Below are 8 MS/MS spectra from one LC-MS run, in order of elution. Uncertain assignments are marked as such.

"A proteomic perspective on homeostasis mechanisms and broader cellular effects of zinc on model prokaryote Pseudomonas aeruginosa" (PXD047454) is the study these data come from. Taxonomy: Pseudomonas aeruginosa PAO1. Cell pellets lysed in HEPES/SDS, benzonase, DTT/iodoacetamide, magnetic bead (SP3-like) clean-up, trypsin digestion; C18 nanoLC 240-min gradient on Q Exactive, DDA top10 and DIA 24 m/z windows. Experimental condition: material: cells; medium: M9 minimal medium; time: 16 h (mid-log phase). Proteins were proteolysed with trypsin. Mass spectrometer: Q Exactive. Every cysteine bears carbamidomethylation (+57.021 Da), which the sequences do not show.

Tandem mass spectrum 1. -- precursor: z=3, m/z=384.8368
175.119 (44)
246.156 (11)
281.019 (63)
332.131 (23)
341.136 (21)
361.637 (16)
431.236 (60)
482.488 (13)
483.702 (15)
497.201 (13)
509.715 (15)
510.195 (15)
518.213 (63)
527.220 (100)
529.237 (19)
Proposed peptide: ATM(ox)ESEGGQAR, leaning, 70% / anything else, doubtful, 30%
Observed mass: 1151.489 Da
What each peak is: y1 at 175.119, y2 at 246.156, y4 at 431.236

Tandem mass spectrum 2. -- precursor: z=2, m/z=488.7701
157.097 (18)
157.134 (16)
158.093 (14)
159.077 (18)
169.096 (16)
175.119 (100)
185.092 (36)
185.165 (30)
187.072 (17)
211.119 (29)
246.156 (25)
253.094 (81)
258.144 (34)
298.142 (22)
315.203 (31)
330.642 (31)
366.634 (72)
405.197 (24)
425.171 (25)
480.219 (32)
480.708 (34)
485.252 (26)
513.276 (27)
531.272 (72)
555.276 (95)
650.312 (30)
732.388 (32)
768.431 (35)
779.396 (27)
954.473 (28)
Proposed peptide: no confident match
Observed mass: 975.526 Da

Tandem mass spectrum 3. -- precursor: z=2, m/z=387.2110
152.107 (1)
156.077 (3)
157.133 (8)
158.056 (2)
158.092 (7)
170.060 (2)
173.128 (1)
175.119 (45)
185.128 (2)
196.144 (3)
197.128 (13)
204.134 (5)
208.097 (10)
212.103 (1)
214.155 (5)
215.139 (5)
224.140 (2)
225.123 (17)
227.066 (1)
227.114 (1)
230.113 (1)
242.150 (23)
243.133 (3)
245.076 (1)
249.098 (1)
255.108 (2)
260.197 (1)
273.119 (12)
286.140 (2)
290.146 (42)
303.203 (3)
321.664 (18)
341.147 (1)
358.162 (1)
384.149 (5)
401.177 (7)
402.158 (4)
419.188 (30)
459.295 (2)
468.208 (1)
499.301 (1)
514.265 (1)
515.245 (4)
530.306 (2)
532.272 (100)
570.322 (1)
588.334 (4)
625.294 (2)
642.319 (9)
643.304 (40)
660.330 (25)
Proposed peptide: LAGIEDR, doubtful, 20% / LGALDER, doubtful, 15% / LAVAEDR, doubtful, 10% / LAGIDER, doubtful, 10% / anything else, tentative, 45%
Observed mass: 772.407 Da
What each peak is for the first candidate: a2 at 157.133, y1-NH3 at 158.092, y1 at 175.119, b2 at 185.128, a3 at 214.155, internal IE-CO at 215.139, b3-H2O at 224.140, internal IE-H2O at 225.123, internal ED-H2O at 227.066, b3 at 242.150, internal IE at 243.133, internal ED at 245.076, y2-NH3 at 273.119, y2 at 290.146, y6-H2O 2+ at 321.664, internal IED at 358.162, y3-H2O at 401.177, y3-NH3 at 402.158, y3 at 419.188, y4-H2O at 514.265, y4-NH3 at 515.245, y4 at 532.272, y6-H2O at 642.319, y6-NH3 at 643.304, y6 at 660.330

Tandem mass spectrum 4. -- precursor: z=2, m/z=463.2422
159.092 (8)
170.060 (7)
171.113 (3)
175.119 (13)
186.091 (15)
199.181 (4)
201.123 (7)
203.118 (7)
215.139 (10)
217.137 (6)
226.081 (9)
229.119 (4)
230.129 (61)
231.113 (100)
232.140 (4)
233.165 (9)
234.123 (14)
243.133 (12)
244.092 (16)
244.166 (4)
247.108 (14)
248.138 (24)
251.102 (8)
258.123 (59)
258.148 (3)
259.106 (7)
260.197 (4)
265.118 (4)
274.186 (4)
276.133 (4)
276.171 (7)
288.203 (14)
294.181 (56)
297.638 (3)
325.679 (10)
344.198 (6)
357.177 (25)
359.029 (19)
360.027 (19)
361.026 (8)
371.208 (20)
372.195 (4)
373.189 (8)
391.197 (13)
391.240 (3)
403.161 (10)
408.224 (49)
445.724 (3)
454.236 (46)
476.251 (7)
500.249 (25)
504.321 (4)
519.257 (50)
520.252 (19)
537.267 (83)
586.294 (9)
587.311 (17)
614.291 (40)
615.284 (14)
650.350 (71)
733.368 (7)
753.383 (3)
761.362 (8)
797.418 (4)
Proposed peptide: QFIENFK, fairly confident, 95%
Mods: none | Cleavages seen: 5 of 6 | Protein match: Phosphoenolpyruvate carboxykinase (ATP) (pckA, Q9HTZ7) | Position in protein: 492-498 | Observed mass: 924.470 Da
What each peak is: internal IE-CO at 215.139, internal EN-H2O at 226.081, internal IE at 243.133, internal EN at 244.092, a2 at 248.138, b2-H2O at 258.123, b2-NH3 at 259.106, b2 at 276.133, y2-H2O at 276.171, y2 at 294.181, y5 2+ at 325.679, internal IEN at 357.177, b3-H2O at 371.208, b3-NH3 at 372.195, y3-NH3 at 391.197, y3 at 408.224, parent-H2O 2+ at 454.236, b4-H2O at 500.249, y4-H2O at 519.257, y4 at 537.267, b5-H2O at 614.291, y5 at 650.350, b6-H2O at 761.362, y6 at 797.418

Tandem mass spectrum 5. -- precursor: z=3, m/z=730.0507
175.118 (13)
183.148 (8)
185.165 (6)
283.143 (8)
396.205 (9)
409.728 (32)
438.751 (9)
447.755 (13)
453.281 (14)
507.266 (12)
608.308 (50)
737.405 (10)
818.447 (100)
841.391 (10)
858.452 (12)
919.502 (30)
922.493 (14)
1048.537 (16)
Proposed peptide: no reliable match
Observed mass: 2187.130 Da

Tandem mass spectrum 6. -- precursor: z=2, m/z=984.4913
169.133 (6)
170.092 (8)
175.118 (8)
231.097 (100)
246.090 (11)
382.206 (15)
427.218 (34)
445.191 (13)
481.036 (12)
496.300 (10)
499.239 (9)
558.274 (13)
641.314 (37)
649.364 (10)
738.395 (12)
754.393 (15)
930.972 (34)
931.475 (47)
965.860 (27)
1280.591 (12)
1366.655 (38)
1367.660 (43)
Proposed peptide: unassigned
Observed mass: 1966.968 Da

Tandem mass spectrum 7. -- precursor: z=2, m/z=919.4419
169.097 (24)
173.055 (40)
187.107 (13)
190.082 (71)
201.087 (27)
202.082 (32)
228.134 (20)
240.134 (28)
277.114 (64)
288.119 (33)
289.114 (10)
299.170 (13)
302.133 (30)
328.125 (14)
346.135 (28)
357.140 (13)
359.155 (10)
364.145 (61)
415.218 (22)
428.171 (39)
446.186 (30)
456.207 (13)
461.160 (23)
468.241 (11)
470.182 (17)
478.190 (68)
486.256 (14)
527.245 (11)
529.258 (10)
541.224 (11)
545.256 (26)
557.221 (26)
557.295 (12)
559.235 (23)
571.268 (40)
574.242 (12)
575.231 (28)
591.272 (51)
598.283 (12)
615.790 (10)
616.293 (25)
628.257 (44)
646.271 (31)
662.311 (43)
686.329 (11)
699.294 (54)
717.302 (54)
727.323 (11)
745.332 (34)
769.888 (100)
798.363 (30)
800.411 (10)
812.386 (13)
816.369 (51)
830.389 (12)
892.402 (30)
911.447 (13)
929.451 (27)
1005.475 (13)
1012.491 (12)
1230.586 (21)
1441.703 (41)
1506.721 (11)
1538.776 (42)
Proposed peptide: no peptide assigned
Observed mass: 1836.869 Da

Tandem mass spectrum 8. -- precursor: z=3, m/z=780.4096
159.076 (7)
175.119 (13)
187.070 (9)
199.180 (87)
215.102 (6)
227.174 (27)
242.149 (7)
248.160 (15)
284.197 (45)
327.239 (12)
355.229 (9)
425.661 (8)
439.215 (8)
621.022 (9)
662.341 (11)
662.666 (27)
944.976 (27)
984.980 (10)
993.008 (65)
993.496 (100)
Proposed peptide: not identified
Observed mass: 2338.207 Da